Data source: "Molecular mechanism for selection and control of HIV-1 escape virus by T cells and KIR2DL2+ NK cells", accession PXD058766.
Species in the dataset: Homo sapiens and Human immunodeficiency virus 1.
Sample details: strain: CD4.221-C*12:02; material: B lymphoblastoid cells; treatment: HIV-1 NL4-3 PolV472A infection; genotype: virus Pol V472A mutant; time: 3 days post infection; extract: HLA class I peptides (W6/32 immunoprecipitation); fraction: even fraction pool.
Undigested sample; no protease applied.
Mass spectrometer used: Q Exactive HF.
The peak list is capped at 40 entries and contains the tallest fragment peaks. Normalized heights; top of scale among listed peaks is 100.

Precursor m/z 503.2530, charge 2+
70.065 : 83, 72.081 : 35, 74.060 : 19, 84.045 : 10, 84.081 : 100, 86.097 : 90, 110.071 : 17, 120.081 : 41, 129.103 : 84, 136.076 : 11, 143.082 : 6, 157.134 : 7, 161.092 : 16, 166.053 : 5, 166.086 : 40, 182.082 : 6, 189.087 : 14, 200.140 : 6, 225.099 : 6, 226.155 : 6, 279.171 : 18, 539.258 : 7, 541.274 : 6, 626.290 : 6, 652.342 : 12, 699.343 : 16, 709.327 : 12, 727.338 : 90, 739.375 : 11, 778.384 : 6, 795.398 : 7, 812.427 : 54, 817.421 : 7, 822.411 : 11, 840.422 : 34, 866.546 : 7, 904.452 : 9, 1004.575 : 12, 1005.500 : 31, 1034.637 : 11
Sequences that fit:
  TSKSHGEIF - 0.99
Elemental formula: C44H68N12O15; Calculated mass: 1004.4927 Da; Mass error: -1.3 ppm; Matched intensity: 66%; Backbone bonds with an ion: 5 of 8; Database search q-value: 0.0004; From protein: Protein EVI2A (EVI2A, P22794); Residues: 113-121; Protein's organism: Homo sapiens; Observed mass: 1004.491 Da
Peak annotations: 74.060 a1, 84.045 imm E-H2O, 84.081 imm K-NH3, 86.097 imm L/I, 110.071 imm H, 120.081 imm F, 161.092 a2, 166.086 y1, 189.087 b2, 225.099 internal SH, 279.171 y2, 541.274 b5, 699.343 a7, 709.327 b7-H2O, 727.338 b7, 812.427 a8, 817.421 y7, 822.411 b8-H2O, 840.422 b8, 904.452 y8, 1005.500 prec